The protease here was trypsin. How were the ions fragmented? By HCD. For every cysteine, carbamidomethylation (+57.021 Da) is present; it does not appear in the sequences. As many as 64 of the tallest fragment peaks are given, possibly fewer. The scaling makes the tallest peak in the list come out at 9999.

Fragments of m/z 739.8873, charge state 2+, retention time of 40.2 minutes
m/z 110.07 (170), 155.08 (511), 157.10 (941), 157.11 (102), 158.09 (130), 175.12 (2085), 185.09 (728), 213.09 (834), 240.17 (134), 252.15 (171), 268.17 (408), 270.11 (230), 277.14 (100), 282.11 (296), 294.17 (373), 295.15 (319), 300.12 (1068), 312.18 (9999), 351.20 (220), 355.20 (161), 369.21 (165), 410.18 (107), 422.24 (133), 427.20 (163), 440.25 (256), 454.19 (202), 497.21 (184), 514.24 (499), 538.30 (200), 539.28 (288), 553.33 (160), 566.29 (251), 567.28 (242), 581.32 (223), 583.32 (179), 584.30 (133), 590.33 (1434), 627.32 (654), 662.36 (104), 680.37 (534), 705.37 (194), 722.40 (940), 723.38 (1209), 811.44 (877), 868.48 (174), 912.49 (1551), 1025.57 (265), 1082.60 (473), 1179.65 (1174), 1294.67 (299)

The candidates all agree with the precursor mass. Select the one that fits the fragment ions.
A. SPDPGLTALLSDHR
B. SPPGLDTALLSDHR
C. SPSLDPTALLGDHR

Selected: A, SPDPGLTALLSDHR. Count of matched b and y ions: 16 for A, 10 for B and 5 for C.

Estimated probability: 0.99
Peak identities: 110.07 is immonium H, 155.08 is internal PG, 157.10 is a2, 157.11 is y1-H2O, 158.09 is y1-NH3, 175.12 is y1, 185.09 is b2, 213.09 is internal PD, 268.17 is internal PGL, 270.11 is internal DPG, 282.11 is b3-H2O, 294.17 is y2-H2O, 295.15 is y2-NH3, 300.12 is b3, 312.18 is y2, 369.21 is internal PGLT, 410.18 is y3-NH3, 427.20 is y3, 440.25 is internal PGLTA, 454.19 is b5, 497.21 is y4-NH3, 514.24 is y4, 539.28 is a6, 553.33 is internal PGLTAL, 567.28 is b6, 581.32 is y11-H2O²⁺, 590.33 is y11²⁺, 627.32 is y5, 722.40 is y6-H2O, 723.38 is y6-NH3, 811.44 is y7, 912.49 is y8, 1025.57 is y9, 1082.60 is y10, 1179.65 is y11, 1294.67 is y12